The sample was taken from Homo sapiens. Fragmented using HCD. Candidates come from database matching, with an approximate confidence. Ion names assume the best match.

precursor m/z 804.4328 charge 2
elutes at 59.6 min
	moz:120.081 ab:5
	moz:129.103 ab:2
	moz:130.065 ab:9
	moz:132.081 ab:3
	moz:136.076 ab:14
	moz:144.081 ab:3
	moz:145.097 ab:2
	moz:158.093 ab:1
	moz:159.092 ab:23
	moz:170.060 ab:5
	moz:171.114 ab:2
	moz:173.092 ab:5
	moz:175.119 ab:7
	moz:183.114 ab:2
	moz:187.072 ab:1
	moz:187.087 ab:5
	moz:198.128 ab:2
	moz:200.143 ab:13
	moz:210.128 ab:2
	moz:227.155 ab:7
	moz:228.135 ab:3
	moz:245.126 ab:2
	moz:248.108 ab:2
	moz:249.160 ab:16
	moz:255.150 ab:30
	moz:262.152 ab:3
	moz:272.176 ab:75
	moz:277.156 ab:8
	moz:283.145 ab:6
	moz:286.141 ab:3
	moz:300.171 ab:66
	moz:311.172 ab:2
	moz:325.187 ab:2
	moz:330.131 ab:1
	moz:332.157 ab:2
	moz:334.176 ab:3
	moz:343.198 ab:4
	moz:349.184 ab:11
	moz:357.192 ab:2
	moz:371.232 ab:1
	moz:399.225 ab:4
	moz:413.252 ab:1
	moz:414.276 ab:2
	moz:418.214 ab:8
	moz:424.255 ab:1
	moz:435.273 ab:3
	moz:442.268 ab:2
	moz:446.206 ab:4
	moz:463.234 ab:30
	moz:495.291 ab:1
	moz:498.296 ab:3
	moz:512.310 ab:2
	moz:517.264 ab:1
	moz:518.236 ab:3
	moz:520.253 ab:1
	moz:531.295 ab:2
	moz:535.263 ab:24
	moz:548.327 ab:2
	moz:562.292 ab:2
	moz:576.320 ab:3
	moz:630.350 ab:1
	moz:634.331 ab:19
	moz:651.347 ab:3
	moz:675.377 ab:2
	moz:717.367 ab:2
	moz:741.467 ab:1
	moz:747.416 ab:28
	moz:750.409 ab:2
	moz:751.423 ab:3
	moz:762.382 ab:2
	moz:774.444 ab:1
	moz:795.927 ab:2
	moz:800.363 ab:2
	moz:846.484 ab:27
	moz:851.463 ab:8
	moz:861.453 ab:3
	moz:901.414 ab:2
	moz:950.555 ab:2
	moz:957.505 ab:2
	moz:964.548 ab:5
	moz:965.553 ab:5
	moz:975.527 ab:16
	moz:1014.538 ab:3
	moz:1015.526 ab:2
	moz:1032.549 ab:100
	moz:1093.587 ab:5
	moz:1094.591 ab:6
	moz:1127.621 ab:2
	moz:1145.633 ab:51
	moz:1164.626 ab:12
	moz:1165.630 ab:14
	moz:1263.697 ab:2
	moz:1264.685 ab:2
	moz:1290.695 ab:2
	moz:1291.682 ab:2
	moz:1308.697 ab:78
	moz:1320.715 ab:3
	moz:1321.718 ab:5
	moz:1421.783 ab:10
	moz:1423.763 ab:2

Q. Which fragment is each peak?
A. 136.076 (Imm-Y) | 158.093 (y1-NH3) | 159.092 (Imm-W) | 171.114 (int. LG) | 175.119 (y1) | 187.072 (int. GE) | 245.126 (y2-NH3) | 249.160 (int. LY-CO) | 262.152 (y2) | 272.176 (a2) | 277.156 (int. LY) | 286.141 (int. GEV) | 300.171 (b2) | 332.157 (y3-NH3) | 334.176 (int. YLG) | 349.184 (y3) | 399.225 (int. LGEV) | 463.234 (b3) | 518.236 (y4-NH3) | 535.263 (y4) | 548.327 (a4) | 576.320 (b4) | 634.331 (y5) | 747.416 (y6) | 762.382 (b6) | 795.927 (precursor-NH3++) | 846.484 (y7) | 861.453 (b7) | 975.527 (y8) | 1014.538 (y9-H2O) | 1015.526 (y9-NH3) | 1032.549 (y9) | 1127.621 (y10-H2O) | 1145.633 (y10) | 1290.695 (y11-H2O) | 1291.682 (y11-NH3) | 1308.697 (y11) | 1421.783 (y12)

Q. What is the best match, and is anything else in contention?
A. WLYLGEVLVWSSR
Probability: 99%

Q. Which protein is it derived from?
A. Protein FAM187B (FAM187B, Q17R55), residues 179 to 191.

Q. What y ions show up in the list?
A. y1, y2, y3, y4, y5, y6, y7, y8, y9, y10, y11 and y12.

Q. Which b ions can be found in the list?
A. b2, b3, b4, b6 and b7.

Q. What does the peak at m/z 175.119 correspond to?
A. m/z 175.119 represents y1, namely the last residue (R), charge 1+.